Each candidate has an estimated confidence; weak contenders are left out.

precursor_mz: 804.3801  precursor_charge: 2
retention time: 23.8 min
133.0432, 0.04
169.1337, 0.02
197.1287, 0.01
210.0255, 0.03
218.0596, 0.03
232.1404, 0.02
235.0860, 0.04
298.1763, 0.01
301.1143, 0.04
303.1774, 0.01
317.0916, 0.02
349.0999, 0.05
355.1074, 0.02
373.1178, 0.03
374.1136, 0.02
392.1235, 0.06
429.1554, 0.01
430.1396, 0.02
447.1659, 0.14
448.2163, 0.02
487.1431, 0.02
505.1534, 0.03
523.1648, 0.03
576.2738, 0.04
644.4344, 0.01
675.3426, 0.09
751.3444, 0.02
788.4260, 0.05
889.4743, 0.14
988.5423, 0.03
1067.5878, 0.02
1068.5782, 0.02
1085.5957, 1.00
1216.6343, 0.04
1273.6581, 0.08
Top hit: SSC[Carbamidomethyl]GMPVTIVQSEGR, probability 0.99
Modified residues: carbamidomethylation on C3 | Molecular formula: C64H110N20O24S2 | Mass error: +0.8 ppm | Share of listed intensity explained: 82% | Bond coverage: 10 of 14 | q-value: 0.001 | From protein: Cyst specific protein CSP 21, putative (ACA1_075240, L8HFK9) | Protein positions: 156-170 | Taxon: Acanthamoeba castellanii | Peptide ends: one end was not made by the enzyme
Peak identities: C(cam) immonium 133.0432 | internal PV-CO 169.1337 | internal PV 197.1287 | internal C[Carbamidomethyl]G 218.0596 | y2 232.1404 | internal PVT 298.1763 | b3-H2O 317.0916 | internal C[Carbamidomethyl]GM 349.0999 | b4-H2O 374.1136 | b4 392.1235 | y4 448.2163 | b5-H2O 505.1534 | b5 523.1648 | y5 576.2738 | y6 675.3426 | y7 788.4260 | y8 889.4743 | y9 988.5423 | y10-H2O 1067.5878 | y10-NH3 1068.5782 | y10 1085.5957 | y11 1216.6343 | y12 1273.6581

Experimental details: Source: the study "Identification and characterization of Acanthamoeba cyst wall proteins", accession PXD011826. Source organism: Acanthamoeba castellanii str. Neff. Proteomic identification of cyst wall proteins of Acanthamoeba castellanii from purified mature cyst walls. Biological replicates were digested in solution or in gel with trypsin or chymotrypsin and analysed by LC-MS/MS to identify lectin families. Sample details: strain: Neff; material: purified mature cyst walls. Protease for the digest: trypsin.